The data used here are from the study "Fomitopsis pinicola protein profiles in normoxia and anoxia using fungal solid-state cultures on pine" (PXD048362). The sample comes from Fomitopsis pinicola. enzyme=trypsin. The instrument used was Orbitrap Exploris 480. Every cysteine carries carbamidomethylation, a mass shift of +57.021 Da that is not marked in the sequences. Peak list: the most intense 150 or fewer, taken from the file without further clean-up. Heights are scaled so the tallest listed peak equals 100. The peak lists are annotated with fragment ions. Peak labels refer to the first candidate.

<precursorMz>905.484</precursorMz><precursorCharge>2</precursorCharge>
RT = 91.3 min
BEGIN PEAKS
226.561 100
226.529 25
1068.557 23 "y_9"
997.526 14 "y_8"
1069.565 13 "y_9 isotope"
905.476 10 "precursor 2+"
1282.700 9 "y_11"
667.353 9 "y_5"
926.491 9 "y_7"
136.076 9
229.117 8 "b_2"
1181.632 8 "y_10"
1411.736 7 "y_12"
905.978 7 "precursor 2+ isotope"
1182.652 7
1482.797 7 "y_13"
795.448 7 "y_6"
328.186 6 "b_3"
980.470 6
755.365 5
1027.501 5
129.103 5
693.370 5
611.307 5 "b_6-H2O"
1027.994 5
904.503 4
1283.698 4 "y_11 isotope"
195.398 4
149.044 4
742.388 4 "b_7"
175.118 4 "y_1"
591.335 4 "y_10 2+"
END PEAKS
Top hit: IDVAETLAAMKPTFFR
Estimated confidence: confident, 99%
Other possibilities: none close
Share of listed intensity explained: 46%
Backbone bonds with an ion: 11 of 15
From protein: non-reducing end alpha-L-arabinofuranosidase (FOMPIDRAFT_47951, S8DV44)
Residues: 218-233